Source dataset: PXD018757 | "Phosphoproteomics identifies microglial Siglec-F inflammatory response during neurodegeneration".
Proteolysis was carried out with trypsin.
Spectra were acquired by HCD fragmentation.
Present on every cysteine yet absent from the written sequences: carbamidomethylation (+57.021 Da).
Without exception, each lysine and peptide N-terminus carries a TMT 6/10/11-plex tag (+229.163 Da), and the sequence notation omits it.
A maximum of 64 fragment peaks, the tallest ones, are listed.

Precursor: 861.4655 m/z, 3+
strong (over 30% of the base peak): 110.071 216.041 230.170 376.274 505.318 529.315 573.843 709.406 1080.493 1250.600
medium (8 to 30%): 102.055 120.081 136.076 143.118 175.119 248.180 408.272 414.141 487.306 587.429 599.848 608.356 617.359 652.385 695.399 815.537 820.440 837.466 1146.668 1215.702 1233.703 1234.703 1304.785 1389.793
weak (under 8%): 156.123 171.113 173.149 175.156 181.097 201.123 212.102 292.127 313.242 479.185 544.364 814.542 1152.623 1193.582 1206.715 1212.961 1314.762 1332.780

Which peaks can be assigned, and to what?
376.274 [y1], 505.318 [y2], 652.385 [y3], 709.406 [y4], 837.466 [y5], 1080.493 [y6], 1193.582 [y7], 1250.600 [y8], 587.429 [b1], 815.537 [b3], 408.272 [b3++], 1146.668 [b6], 573.843 [b6++], 1233.703 [b7], 617.359 [b7++], 1332.780 [b8], 1389.793 [b9], 695.399 [b9++], 487.306 [y2-H2O], 820.440 [y5-NH3], 1215.702 [b7-H2O], 608.356 [b7-H2O++], 1314.762 [b8-H2O], 1304.785 [a8], 143.118 [internal GI-CO], 171.113 [internal GI], 414.141 [internal GIY(+79.97)], 102.055 [imm(E)], 120.081 [imm(F)], 136.076 [imm(Y)], 216.041 [imm(Y(ph))], 230.170 [intact tag], 1234.703 [b7 isotope]

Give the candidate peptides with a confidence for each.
{"KLDTTESVGIY(+79.97)QGFEK": 0.99}